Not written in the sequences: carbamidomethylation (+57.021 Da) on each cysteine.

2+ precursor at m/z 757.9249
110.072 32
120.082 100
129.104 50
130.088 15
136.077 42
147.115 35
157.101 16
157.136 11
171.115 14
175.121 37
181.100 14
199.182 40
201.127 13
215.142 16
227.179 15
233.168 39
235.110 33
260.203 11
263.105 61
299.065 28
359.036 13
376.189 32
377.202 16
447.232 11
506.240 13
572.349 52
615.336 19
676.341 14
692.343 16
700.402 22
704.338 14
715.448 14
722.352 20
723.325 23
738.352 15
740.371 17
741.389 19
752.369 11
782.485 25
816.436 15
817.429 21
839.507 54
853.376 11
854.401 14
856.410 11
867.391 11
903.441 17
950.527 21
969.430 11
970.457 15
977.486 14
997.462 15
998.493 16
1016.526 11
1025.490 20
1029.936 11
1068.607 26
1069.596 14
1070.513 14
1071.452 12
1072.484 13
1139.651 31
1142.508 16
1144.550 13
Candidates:
1) DFIATQGPLPNTLK (prob. 0.99)
Elemental formula: C69H111N17O21 | Monoisotopic mass: 1513.8140 Da | Precursor error: +14.0 ppm | Matched intensity: 42% | Species: Homo sapiens
Fragment ions: y1 +K (147.12), y2 +L (260.20), y5 +PNT (572.35), y7 +PL (782.49), y8 +G (839.51), y10 +TQ (1068.61), y11 +A (1139.65), y13++ +FI (700.40), b2 +DF (263.11), b3 +I (376.19), b4 +A (447.23), b6 +TQ (676.34), y1-H2O (129.10), y1-NH3 (130.09), y9-NH3 (950.53), a2 (235.11), immonium F (120.08)

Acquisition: Taxonomy: Homo sapiens. Conditions of this sample: strain: HK-2; material: cells; treatment: sodium oxalate. The digesting enzyme was trypsin. Measured on Q Exactive (HCD).